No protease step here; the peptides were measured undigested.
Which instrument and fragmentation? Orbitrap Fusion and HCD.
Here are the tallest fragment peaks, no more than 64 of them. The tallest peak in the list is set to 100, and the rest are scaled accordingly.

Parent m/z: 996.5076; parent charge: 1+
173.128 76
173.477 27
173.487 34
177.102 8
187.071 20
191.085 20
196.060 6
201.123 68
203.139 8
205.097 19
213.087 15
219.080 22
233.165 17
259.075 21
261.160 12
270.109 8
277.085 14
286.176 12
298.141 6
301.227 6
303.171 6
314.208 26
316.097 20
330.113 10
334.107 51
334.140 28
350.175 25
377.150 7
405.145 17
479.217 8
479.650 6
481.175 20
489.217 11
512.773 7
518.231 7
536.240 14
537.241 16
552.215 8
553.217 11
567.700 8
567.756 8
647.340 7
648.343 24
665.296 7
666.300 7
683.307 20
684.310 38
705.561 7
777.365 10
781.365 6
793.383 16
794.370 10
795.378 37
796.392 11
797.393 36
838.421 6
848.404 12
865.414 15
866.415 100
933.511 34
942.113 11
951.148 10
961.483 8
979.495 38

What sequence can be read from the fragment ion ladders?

Precursor: m/z 996.5076; charge: 1+; neutral mass: 995.500 Da.

y ladder as read from the C-terminus, with water plus a proton (19.018) as the base:
y2 203.139: +184.121 = possibly A + L/I
y3 350.175: +147.036 = M(+15.99)
y4 479.217: +129.042 = E
y5 536.240: +57.023 = G
y6 683.307: +147.067 = F
y7 796.392: +113.085 = L/I
Taking the last y ion from MH+ leaves 200.12 = possibly L/I + S, or T + V

b ladder (N-terminus first), start = proton (1.007):
b2 201.123: +200.116 = possibly L/I + S, or T + V
b3 314.208: +113.085 = L/I
b 647.340: +333.132 = possibly F + W, or M(+15.99) + W
b 794.370: +147.030 = M(+15.99)
b 865.414: +71.044 = A
From the last b ion to the whole peptide (MH+, less water): 113.08 = L/I

Partial sequence: <gap 200.116>LFGEM(+15.99)AL. Read L as L or I.

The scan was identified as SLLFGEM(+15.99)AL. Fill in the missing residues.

- SL: calculated 200.116, observed 200.116
The whole peptide comes to 995.500 Da, against 995.500 measured.

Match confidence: 99%
Peak annotations: a2 at 173.13, b2 at 201.12, int(GEM(+15.99)) at 334.11, int(FGE) at 334.14, b3 at 314.21, y3 at 350.18, int(FGEM(+15.99)) at 481.18, int(GEM(+15.99)-18) at 316.10, y6 at 683.31, int(GEM(+15.99)A) at 405.15, b8 at 865.41, y5 at 536.24, y3-64 at 286.18, y7 at 796.39, b7 at 794.37, y4 at 479.22, y2 at 203.14, b6 at 647.34, y5-18 at 518.23, y6-18 at 665.30